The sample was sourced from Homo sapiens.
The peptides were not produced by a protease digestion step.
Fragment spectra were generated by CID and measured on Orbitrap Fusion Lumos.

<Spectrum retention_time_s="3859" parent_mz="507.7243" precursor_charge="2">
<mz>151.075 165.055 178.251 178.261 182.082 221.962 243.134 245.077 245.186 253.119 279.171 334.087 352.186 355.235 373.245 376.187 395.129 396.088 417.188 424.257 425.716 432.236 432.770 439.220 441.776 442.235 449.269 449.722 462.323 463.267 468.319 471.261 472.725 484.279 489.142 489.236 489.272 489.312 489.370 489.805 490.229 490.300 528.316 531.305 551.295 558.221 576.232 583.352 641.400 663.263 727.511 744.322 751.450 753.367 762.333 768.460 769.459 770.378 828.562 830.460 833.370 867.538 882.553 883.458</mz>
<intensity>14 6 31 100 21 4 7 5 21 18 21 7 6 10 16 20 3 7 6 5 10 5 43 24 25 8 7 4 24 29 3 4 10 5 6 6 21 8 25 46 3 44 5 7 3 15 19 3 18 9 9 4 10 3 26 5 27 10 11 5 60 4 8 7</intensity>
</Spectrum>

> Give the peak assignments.
182.082: y1 +Y | 253.119: y2 +A | 352.186: y3 +V | 439.220: y4 +S | 770.378: y7 +PSF | 245.077: b2 +DE | 576.232: b5 +PSF | 663.263: b6 +S | 762.333: b7 +V | 833.370: b8 +A | 558.221: b5-H2O | 744.322: b7-H2O

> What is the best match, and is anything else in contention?
#1 DEPSFSVAY [near certain, 99%]
Likely also present: GQTKLLQLL, charge 2, m/z 507.32; its peaks: 245.186: y2 | 373.245: y3 | 528.316: b5 | 641.400: b6 | 727.511: y6 | 769.459: b7 | 828.562: y7